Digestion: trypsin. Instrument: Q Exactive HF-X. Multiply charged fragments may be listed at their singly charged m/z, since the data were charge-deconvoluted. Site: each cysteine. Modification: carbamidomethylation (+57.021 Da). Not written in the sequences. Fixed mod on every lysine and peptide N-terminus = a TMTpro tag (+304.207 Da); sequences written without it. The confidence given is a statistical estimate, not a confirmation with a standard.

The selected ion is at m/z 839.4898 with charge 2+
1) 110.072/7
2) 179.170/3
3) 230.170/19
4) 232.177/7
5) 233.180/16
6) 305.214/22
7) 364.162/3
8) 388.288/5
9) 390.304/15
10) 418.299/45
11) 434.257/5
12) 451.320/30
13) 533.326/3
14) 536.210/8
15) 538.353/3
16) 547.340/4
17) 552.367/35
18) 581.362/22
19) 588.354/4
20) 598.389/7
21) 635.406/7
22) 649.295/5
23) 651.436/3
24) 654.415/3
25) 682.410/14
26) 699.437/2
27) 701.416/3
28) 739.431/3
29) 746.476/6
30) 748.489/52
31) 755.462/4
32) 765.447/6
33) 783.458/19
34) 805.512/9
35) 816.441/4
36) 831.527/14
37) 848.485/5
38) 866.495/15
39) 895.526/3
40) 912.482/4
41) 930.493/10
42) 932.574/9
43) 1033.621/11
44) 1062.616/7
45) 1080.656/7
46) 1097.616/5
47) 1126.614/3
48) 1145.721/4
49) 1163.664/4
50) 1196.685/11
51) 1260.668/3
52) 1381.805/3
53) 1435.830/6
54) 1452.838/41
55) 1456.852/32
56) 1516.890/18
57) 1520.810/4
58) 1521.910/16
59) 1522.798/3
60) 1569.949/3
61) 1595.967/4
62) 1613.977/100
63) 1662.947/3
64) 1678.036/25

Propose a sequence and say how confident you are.
  LYTTM[+15.9949]PVTK (confidence 99%)

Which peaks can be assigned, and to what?
m/z 451.320: y1
m/z 552.367: y2
m/z 651.436: y3
m/z 748.489: y4
m/z 895.526: y5
m/z 1097.616: y7
m/z 418.299: b1
m/z 581.362: b2
m/z 682.410: b3
m/z 783.458: b4
m/z 930.493: b5
m/z 1126.614: b7
m/z 831.527: y5-CH4SO
m/z 932.574: y6-CH4SO
m/z 1033.621: y7-CH4SO
m/z 1196.685: y8-CH4SO
m/z 765.447: b4-H2O
m/z 866.495: b5-CH4SO
m/z 912.482: b5-H2O
m/z 1062.616: b7-CH4SO
m/z 1163.664: b8-CH4SO
m/z 390.304: a1
m/z 654.415: a3
m/z 755.462: a4
m/z 305.214: intact tag

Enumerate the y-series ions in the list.
y1, y2, y3, y4, y5 and y7.